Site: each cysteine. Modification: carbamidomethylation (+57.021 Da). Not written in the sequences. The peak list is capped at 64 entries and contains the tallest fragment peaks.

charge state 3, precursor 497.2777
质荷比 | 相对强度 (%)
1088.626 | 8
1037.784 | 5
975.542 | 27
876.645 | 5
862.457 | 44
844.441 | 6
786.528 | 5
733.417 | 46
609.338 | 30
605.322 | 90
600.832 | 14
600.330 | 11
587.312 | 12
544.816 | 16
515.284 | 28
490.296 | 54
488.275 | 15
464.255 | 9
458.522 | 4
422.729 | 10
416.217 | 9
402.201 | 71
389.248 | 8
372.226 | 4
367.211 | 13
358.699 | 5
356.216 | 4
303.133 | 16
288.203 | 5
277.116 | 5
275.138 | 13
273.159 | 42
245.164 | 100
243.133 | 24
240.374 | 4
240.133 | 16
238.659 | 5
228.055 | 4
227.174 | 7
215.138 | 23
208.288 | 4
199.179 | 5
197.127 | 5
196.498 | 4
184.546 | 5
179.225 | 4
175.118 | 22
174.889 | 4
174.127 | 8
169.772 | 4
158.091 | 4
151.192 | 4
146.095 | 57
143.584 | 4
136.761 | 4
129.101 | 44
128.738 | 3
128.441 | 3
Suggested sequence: (+26)-VFELLEKDTTLR, 0.85; anything else, 0.15
Error: -5.0 ppm; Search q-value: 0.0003; Protein match: 2-amino-3-ketobutyrate coenzyme A ligase (kbl, A5FM40); Location: 288-299; Taxon: Flavobacterium johnsoniae; Measured neutral mass: 1488.811 Da
Peak labels:
158.09  y1-NH3
175.12  y1
197.13  int TL-H2O
199.18  int LL-CO
215.14  int TL
227.17  int LL
243.13  int EL
245.16  a2
273.16  b2
277.12  int FE
288.20  y2
356.22  int ELL
358.70  y6-NH3²⁺
367.21  y6²⁺
372.23  y3-NH3
389.25  y3
402.20  b3
422.73  y7-H2O²⁺
488.28  y8²⁺
490.30  y4
515.28  b4
544.82  y9²⁺
587.31  y5-H2O
600.33  y10-H2O²⁺
600.83  y10-H2O²⁺ M+1
605.32  y5
609.34  y10²⁺
733.42  y6
844.44  y7-H2O
862.46  y7
975.54  y8
1088.63  y9

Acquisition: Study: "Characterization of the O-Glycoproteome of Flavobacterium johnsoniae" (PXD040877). Sample species: Flavobacterium johnsoniae UW101. Recorded for this sample: strain: UW101; material: soluble fraction; extract: SDS-PAGE gel bands, trypsin digest. Enzymatic digestion was performed using trypsin. Spectra from Orbitrap Fusion Lumos.